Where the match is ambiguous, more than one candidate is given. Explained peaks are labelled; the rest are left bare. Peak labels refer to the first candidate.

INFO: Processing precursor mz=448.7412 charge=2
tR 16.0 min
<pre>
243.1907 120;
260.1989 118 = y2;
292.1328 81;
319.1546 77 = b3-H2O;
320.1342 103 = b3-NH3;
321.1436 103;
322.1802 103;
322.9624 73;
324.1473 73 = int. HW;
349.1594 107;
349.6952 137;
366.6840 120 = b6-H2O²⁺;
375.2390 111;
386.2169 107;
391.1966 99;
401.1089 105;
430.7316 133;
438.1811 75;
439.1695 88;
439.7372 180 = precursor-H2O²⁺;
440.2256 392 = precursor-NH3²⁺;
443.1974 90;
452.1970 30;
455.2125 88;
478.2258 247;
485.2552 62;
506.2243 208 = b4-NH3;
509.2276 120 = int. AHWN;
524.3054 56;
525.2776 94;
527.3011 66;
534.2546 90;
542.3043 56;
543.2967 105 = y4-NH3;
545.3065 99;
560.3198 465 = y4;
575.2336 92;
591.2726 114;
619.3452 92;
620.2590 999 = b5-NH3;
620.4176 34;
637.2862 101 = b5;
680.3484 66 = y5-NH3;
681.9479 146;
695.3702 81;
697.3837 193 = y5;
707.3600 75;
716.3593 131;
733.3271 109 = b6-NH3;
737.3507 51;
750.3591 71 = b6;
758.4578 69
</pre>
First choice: QAHWNLK, 0.90
Elemental formula: C41H61N13O10; Theoretical neutral mass: 895.4664 Da; Mass error: +1.6 ppm; Bonds covered: 4 of 6; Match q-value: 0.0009; Species: Brucella abortus; Precursor neutral mass: 895.468 Da; Order taken from the database: Q1-A2, W4-N5

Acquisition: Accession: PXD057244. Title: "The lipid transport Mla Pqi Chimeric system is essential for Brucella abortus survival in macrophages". The sample was taken from Brucella abortus. Protein cleavage by trypsin. MS used: timsTOF Pro.